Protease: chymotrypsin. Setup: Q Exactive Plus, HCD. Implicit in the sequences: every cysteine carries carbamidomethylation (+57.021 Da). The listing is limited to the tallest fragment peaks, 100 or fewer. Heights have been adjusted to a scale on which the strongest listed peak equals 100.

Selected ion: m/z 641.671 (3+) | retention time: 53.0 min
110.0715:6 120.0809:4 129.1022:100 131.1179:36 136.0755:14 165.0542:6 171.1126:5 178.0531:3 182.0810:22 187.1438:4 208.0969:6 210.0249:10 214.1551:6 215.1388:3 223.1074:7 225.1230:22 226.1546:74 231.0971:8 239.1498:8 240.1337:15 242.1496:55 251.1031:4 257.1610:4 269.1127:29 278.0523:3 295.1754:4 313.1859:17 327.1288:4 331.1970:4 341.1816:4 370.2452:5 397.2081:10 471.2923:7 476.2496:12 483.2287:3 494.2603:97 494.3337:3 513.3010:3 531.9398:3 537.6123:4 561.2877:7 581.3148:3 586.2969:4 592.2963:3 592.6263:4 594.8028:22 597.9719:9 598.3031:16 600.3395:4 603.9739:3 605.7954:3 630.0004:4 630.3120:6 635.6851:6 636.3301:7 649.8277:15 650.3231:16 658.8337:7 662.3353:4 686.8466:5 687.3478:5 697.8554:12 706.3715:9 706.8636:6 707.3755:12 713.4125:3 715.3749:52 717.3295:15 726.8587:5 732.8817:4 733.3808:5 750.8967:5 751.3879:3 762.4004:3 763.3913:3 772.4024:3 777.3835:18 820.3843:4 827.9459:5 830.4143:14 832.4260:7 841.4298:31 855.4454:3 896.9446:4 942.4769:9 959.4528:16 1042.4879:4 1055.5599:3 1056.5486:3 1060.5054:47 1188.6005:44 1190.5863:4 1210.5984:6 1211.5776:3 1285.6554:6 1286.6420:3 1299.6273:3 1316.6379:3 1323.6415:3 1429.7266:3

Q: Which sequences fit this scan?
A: {"IQKTEISFRPNDPKSY": 0.99}

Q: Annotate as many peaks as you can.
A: [(182.0810, "y(1) +Y"), (269.1127, "y(2) +S"), (397.2081, "y(3) +K"), (494.2603, "y(4) +P"), (820.3843, "y(7) +PND"), (605.7954, "y(10)²⁺ +SFR"), (662.3353, "y(11)²⁺ +I"), (726.8587, "y(12)²⁺ +E"), (777.3835, "y(13)²⁺ +T"), (841.4298, "y(14)²⁺ +K"), (561.2877, "y(14)³⁺"), (603.9739, "y(15)³⁺ +Q"), (242.1496, "b(2) +IQ"), (370.2452, "b(3) +K"), (471.2923, "b(4) +T"), (600.3395, "b(5) +E"), (713.4125, "b(6) +I"), (715.3749, "b(12)²⁺"), (827.9459, "b(14)²⁺ +PK"), (251.1031, "y(2)-H2O"), (476.2496, "y(4)-H2O"), (959.4528, "y(8)-NH3"), (832.4260, "y(14)-H2O²⁺"), (896.9446, "y(15)-NH3²⁺"), (225.1230, "b(2)-NH3"), (706.3715, "b(12)-H2O²⁺"), (706.8636, "b(12)-NH3²⁺"), (214.1551, "a(2)"), (295.1754, "PKS-H2O internal"), (313.1859, "PKS internal"), (327.1288, "PND internal"), (341.1816, "DPK internal"), (483.2287, "RPND internal"), (120.0809, "imm F"), (136.0755, "imm Y")]